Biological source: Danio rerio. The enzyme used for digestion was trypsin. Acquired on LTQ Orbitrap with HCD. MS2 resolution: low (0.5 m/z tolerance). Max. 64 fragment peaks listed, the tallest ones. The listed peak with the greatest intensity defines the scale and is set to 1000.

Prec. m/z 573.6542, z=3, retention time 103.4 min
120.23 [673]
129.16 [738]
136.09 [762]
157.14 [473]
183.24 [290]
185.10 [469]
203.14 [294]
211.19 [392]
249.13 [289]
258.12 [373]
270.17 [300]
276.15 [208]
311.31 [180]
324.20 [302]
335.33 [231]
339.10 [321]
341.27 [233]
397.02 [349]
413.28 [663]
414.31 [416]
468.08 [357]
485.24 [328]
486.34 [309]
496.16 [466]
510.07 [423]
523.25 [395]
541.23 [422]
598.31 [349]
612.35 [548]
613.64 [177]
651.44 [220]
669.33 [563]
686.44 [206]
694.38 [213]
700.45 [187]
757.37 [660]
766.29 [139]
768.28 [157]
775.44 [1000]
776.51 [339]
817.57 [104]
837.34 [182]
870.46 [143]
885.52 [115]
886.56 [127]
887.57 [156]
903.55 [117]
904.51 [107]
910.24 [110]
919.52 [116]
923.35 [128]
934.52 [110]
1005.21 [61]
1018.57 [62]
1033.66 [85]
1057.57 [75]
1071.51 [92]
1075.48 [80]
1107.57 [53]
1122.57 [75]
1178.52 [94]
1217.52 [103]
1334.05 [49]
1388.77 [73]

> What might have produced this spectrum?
{"ALQEGVAFQYAKPLLA": "confident"}

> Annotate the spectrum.
120.23  imm(F)
136.09  imm(Y)
157.14  a2
185.10  b2
203.14  y2
335.33  b7^2
413.28  y4
523.25  y5-H2O
541.23  y5
598.31  b6
612.35  y6
669.33  b7
757.37  y7-H2O
768.28  y14^2
775.44  y7
776.51  y7 13C
903.55  y8
1107.57  b10
1178.52  b11
1388.77  y13-H2O

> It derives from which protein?
Vitellogenin 6 precursor (vtg6, A0A8M1NG90), residues 781 to 796 (not unique: other genes encoding it, 3).

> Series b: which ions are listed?
b2, b6, b7, b10 and b11.